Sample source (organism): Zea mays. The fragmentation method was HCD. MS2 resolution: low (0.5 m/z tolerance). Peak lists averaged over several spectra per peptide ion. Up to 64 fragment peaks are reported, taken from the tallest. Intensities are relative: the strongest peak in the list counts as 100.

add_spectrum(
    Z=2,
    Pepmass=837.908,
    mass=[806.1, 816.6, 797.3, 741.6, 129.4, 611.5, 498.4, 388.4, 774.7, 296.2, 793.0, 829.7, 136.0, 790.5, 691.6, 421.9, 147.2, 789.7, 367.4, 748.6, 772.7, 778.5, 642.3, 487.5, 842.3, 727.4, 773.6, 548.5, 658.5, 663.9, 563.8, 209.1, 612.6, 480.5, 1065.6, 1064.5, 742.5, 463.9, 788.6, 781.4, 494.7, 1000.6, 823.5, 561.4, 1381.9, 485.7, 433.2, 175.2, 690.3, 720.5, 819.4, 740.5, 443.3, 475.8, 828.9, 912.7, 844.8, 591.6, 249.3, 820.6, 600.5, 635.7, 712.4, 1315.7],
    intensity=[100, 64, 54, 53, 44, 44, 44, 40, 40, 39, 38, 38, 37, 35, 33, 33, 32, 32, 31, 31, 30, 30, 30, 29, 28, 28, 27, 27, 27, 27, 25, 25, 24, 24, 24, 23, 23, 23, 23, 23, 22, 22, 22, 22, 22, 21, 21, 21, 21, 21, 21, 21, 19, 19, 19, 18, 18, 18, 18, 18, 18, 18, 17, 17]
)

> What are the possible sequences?
TGHAMLHTLYGQAM(+15.99)K
Est. probability: 0.98
Could also be: n/a

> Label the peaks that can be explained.
147.2  y1 +K
1064.5  y9
296.2  b3 +TGH
367.4  b4 +A
498.4  b5 +M
611.5  b6 +L
748.6  b7 +H
1381.9  b13
691.6  b13^2
129.4  y1-H2O
480.5  b5-H2O
720.5  a7
828.9  prec-H2O^2
136.0  Imm-Y

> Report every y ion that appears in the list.
y1 and y9.

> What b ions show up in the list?
b3, b4, b5, b6, b7 and b13.

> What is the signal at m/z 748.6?
At m/z 748.6 the ion is b7, which denotes the first 7 residues (TGHAMLH), charge 1+.